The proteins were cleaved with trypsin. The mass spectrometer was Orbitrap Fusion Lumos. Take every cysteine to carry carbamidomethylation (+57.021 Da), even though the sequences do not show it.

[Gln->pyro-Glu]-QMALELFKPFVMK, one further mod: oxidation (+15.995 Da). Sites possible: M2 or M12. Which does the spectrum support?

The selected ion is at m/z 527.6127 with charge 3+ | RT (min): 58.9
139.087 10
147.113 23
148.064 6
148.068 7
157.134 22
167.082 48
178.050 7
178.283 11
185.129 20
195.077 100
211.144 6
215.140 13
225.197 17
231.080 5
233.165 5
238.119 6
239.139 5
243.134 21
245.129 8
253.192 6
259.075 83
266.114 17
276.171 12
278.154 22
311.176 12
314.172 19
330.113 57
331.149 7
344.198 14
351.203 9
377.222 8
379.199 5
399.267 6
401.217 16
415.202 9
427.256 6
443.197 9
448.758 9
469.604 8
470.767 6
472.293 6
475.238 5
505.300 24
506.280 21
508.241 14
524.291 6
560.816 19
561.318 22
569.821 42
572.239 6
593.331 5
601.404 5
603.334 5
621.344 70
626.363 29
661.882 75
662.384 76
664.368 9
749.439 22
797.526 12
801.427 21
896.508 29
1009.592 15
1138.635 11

[Gln->pyro-Glu]-QM[Oxidation]ALELFKPFVMK, with M2 as the site. The site that agrees with b(2) at 259.075, y(5) at 621.344 and y(11)(2+) at 661.882 is M2 and not M12.

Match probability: 99%
Assigned peaks: y(1) at 147.113 | y(2) at 278.154 | y(3) at 377.222 | y(4) at 524.291 | y(5) at 621.344 | y(5)(2+) at 311.176 | y(6) at 749.439 | y(7) at 896.508 | y(7)(2+) at 448.758 | y(8) at 1009.592 | y(8)(2+) at 505.300 | y(9) at 1138.635 | y(9)(2+) at 569.821 | y(10)(2+) at 626.363 | y(11)(2+) at 661.882 | b(2) at 259.075 | b(3) at 330.113 | b(4) at 443.197 | b(5) at 572.239 | y(4)-18 at 506.280 | y(9)-18(2+) at 560.816 | b(2)-64 at 195.077 | b(3)-64 at 266.114 | b(4)-64 at 379.199 | b(5)-64 at 508.241 | a(2) at 231.080 | a(4) at 415.202 | internal AL-28 at 157.134 | internal AL at 185.129 | internal LE-28 at 215.140 | internal LE at 243.134 | internal PF at 245.129 | internal FK at 276.171 | internal ALE at 314.172 | internal PFV at 344.198 | internal ALEL at 427.256 | internal KPFV at 472.293 | internal PFVM at 475.238 | y(9)-18(2+)+i at 561.318 | y(11)(2+)+i at 662.384